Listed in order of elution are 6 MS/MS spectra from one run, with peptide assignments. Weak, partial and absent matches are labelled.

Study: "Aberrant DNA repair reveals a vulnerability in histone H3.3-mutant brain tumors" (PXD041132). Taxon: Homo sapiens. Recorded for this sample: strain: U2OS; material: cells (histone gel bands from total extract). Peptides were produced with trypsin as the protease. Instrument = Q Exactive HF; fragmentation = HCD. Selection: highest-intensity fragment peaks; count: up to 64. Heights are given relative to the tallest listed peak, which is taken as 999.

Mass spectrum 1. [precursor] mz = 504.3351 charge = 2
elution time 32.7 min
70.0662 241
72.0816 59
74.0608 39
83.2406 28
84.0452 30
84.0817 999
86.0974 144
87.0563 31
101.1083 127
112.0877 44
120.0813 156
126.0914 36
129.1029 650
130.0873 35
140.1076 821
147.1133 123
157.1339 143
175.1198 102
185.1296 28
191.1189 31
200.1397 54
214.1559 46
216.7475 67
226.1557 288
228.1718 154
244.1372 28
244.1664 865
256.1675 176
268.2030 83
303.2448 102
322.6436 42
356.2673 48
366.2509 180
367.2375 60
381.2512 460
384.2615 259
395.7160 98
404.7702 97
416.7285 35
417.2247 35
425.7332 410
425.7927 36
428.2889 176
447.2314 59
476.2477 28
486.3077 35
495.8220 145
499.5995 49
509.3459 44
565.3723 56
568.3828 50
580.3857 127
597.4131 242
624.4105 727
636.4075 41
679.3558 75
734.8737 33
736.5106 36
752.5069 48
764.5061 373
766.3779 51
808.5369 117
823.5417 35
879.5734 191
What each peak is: {"70.07": "imm(P)", "72.08": "imm(V)", "84.08": "imm(K-NH3)", "101.11": "a1", "129.10": "y1-H2O", "130.09": "y1-NH3", "147.11": "y1", "200.14": "b2", "226.16": "y2-H2O", "244.17": "y2", "356.27": "a3", "366.25": "b3-H2O", "367.24": "b3-NH3", "381.25": "int(K(+56.03)PV)", "384.26": "b3", "404.77": "y6++", "428.29": "y3", "495.82": "prec-NH3++", "509.35": "y4-H2O", "565.37": "int(K(+56.03)PVK(+56.03))", "580.39": "b5", "624.41": "y5", "736.51": "a6", "764.51": "b6", "808.54": "y6", "879.57": "y7"}
Sequence: KAK(+56.03)PVK(+56.03)PK - 0.85
Modifications: propionylation on K3 and propionylation on K6
Molecular formula: C48H86N12O11
Bond coverage: 6 of 7

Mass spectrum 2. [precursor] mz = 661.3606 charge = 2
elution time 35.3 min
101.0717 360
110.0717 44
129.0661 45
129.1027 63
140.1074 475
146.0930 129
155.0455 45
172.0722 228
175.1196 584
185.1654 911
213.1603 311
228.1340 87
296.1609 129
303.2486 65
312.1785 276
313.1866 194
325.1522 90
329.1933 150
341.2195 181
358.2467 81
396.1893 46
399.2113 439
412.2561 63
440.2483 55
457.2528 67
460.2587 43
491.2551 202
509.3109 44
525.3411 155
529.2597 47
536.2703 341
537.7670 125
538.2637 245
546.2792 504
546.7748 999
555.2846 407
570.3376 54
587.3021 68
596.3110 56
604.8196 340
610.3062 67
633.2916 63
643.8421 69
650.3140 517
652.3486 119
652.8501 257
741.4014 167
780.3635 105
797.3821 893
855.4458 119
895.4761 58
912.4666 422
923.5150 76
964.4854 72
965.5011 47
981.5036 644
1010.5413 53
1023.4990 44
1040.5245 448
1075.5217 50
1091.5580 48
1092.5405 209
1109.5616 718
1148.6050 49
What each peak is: {"101.07": "imm(Q)", "110.07": "imm(H)", "175.12": "y1", "185.17": "a2", "213.16": "b2", "228.13": "int(VQ)", "312.18": "y2", "313.19": "int(QK(+56.03))", "341.22": "b3", "399.21": "y3", "412.26": "int(VQK(+56.03))", "460.26": "int(QK(+56.03)F)", "491.26": "y7++", "525.34": "b4", "536.27": "y4", "546.28": "y8-H2O++", "546.77": "y8-NH3++", "555.28": "y8++", "596.31": "y9-NH3++", "604.82": "y9++", "633.29": "y5-NH3", "650.31": "y5", "652.85": "prec-NH3++", "797.38": "y6", "923.52": "b7", "964.49": "y7-NH3", "981.50": "y7", "1010.54": "b8", "1091.56": "y8-H2O", "1092.54": "y8-NH3", "1109.56": "y8"}
Sequence: LVQK(+56.03)FNHSHR - 0.90
Modifications: propionylation on K4
Molecular formula: C59H92N20O15
Bond coverage: 9 of 9

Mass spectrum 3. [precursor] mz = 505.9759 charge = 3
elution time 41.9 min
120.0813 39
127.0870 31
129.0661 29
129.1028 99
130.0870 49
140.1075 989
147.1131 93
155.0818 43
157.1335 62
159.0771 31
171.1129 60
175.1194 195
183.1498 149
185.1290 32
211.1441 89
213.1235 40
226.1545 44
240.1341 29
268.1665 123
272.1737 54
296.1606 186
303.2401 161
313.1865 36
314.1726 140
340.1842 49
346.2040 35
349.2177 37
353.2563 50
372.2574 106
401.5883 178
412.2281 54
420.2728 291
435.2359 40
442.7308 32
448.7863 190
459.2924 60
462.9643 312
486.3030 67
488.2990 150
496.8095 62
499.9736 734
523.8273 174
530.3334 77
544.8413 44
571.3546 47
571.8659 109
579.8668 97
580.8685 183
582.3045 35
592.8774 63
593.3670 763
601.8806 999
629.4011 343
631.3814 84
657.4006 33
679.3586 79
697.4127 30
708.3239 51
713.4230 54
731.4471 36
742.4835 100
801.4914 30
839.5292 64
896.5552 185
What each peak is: {"175.12": "y1", "296.16": "b2-H2O", "314.17": "b2", "401.59": "y10+++", "462.96": "y11+++", "486.30": "y4", "488.30": "y8-NH3++", "496.81": "y8++", "499.97": "prec-H2O+++", "544.84": "y9-NH3++", "592.88": "y10-H2O++", "593.37": "y10-NH3++", "601.88": "y10++"}
Sequence: EK(+56.03)PLPRPRPLTR - 0.40

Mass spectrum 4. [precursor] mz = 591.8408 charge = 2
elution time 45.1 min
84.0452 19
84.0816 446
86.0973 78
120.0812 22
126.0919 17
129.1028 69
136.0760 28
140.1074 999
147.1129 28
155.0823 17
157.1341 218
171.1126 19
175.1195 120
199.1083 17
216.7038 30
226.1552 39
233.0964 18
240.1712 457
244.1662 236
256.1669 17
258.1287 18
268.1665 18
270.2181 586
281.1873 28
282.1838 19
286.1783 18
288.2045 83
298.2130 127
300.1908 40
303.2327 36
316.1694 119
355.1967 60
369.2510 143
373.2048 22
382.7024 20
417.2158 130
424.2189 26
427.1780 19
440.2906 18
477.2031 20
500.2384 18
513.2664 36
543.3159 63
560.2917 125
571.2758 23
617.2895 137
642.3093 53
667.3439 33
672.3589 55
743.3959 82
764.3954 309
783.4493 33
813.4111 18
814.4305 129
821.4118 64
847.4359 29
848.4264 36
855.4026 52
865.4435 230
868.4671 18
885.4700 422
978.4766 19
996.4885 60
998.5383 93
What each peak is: {"84.05": "imm(E-H2O)", "84.08": "imm(K-NH3)", "86.10": "imm(L/I)", "129.10": "y1-H2O", "147.11": "y1", "157.13": "a1", "226.16": "y2-H2O", "244.17": "y2", "256.17": "b5++", "270.22": "a2", "281.19": "b2-NH3", "298.21": "b2", "355.20": "y3-H2O", "369.25": "b3", "373.20": "y3", "440.29": "b4", "543.32": "y5", "672.36": "y6", "743.40": "y7", "814.43": "y8", "885.47": "y9"}
Sequence: K(+56.03)LAAAEGLEPK - 0.90
Modifications: propionylation on K1
Molecular formula: C53H91N13O17
Bond coverage: 8 of 10

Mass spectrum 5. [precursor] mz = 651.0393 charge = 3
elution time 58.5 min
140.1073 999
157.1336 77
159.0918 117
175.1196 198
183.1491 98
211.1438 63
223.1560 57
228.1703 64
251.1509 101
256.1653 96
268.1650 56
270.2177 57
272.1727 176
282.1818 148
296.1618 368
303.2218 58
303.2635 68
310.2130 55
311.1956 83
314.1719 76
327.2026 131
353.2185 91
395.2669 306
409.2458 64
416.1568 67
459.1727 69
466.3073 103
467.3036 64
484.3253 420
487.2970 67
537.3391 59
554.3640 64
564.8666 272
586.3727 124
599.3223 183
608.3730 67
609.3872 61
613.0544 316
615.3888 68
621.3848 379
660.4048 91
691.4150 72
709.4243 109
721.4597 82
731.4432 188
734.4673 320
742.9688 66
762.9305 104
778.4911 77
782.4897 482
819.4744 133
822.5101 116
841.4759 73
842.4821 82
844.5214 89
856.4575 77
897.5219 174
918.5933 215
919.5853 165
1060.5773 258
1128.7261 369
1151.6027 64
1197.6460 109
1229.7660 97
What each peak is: {"175.12": "y1", "296.16": "b2-H2O", "314.17": "b2", "409.25": "b3-H2O", "416.16": "int(HYD)", "487.30": "y3", "586.37": "y4", "599.32": "y9++", "762.93": "y12++", "782.49": "y6", "819.47": "y13++", "897.52": "y7", "1060.58": "y8", "1151.60": "b9-H2O", "1197.65": "y9"}
Sequence: EK(+56.03)LTLLHYDPVVK(+56.03)QR - 0.90
Modifications: propionylation on K2 and propionylation on K13
Molecular formula: C90H147N23O25
Bond coverage: 9 of 14

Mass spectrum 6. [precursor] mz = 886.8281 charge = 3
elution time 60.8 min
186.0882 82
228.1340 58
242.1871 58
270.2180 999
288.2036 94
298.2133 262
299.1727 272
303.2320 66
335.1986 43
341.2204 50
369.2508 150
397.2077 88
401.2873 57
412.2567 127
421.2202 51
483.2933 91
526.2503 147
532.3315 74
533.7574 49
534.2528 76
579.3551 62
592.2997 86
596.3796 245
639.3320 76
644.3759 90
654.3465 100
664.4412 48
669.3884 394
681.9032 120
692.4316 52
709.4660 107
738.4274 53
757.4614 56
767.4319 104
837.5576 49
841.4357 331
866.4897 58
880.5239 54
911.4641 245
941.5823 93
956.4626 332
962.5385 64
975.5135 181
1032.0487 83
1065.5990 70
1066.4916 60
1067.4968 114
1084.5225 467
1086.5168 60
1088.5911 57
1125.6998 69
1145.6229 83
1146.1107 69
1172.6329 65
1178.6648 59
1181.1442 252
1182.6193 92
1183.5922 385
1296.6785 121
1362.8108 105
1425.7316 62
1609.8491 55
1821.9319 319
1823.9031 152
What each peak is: {"186.09": "int(AN)", "228.13": "int(NL)", "242.19": "int(LK)", "270.22": "a2", "288.20": "y2", "298.21": "b2", "299.17": "int(IAN)", "335.20": "y5++", "341.22": "int(NLL)", "369.25": "b3", "397.21": "int(PDK(+56.03))", "401.29": "y3", "412.26": "int(IANL)", "421.22": "y7++", "483.29": "b4", "526.25": "int(PDK(+56.03)E)", "532.33": "y4", "533.76": "y9-H2O++", "534.25": "y9-NH3++", "579.36": "b5-NH3", "592.30": "y10++", "596.38": "b5", "639.33": "int(PDK(+56.03)EI)", "669.39": "y5", "681.90": "b11++", "692.43": "b6-NH3", "709.47": "b6", "837.56": "b7", "841.44": "y7", "911.46": "y15++", "956.46": "y8", "975.51": "y16++", "1032.05": "y17++", "1067.50": "y9-NH3", "1084.52": "y9", "1088.59": "y18++", "1145.62": "y19++", "1172.63": "y20-NH3++", "1181.14": "y20++", "1183.59": "y10", "1296.68": "y11", "1362.81": "b11", "1425.73": "y12", "1609.85": "y13", "1821.93": "y15"}
Sequence: K(+56.03)IANLLKPDK(+56.03)EIVQDGDHMIIR - 0.85
Modifications: propionylation on K1 and propionylation on K10
Molecular formula: C118H200N32O35S
Bond coverage: 17 of 21